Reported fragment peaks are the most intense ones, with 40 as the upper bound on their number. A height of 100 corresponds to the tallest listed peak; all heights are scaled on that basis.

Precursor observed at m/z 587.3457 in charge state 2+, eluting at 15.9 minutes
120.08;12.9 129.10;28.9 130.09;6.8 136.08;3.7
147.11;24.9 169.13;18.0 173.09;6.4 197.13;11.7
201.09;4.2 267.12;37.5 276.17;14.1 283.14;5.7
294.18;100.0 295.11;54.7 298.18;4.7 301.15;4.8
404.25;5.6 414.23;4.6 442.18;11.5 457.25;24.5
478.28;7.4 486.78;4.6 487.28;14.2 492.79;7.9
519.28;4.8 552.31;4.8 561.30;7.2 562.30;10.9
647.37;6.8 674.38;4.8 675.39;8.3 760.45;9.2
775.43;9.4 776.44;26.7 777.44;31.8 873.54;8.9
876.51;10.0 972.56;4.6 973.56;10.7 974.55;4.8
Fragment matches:
147.11 y1
404.25 y4
519.28 y5
647.37 y6
760.45 y7
873.54 y8
173.09 b2
301.15 b3
414.23 b4
129.10 y1-H2O
130.09 y1-NH3
492.79 y9-NH3^2
283.14 b3-H2O
Top hit: ATQLLKDSGLK [99%]
Monoisotopic mass: 1172.6765 Da; Error: +0.3 ppm; Bond coverage: 7 of 10; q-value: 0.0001; Protein match: tRNA carboxymethyluridine synthase (hat, Q6LWX7); Residues: 262-272; Organism: Methanococcus maripaludis; Residues whose order the peaks leave open: A1-T2, S8-L10

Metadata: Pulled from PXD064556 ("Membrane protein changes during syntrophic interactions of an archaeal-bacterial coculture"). The study's record names Nitratidesulfovibrio vulgaris str. Hildenborough and Methanococcus maripaludis S2. The sample: treatment: monoculture; material: whole cells; medium: CCMA medium, anaerobic, 37 °C; time: stationary phase. Protein digestion was performed with trypsin. Acquisition details: instrument Orbitrap Exploris 480, fragmentation HCD.